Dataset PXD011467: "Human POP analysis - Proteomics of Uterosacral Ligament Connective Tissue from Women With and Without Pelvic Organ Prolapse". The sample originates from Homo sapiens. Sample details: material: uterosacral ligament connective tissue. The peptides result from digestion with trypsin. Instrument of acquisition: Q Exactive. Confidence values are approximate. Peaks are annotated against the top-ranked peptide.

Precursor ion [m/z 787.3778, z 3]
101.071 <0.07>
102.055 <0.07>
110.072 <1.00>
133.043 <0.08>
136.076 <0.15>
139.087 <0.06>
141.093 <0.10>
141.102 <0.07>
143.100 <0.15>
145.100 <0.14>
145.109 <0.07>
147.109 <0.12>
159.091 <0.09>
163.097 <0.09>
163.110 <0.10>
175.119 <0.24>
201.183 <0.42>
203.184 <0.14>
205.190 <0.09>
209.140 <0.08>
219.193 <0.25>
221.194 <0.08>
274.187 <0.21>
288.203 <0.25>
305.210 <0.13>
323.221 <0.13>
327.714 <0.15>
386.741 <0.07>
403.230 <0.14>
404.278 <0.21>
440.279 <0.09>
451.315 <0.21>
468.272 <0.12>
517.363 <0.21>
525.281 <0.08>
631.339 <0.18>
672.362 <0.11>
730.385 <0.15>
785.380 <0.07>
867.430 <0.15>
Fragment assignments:
  175.119 y1 +R
  274.187 y2 +V
  403.230 y3 +E
  631.339 y5 +LD
  468.272 b1 +[iTRAQ8plex]-Y
  672.362 b3 +GF
  440.279 a1
  101.071 Q immonium
  102.055 E immonium
  110.072 H immonium
  133.043 C(cam) immonium
  136.076 Y immonium
  305.210 cleaved tag
Interpretation: [iTRAQ8plex]-YGFC[Carbamidomethyl]EAADQFHVLDEVR 0.90
Modifications: an iTRAQ 8-plex tag on the N-terminus and carbamidomethylation on C4
Molecular formula: C98[13C]7H154N27[15N]O32S
Monoisotopic mass: 2359.1210 Da
Explained intensity: 41%
Backbone bonds with an ion: 6 of 16
Protein's organism: Homo sapiens
Measured neutral mass: 2359.112 Da
Order taken from the database: G2-F3, C4-V12, L13-D14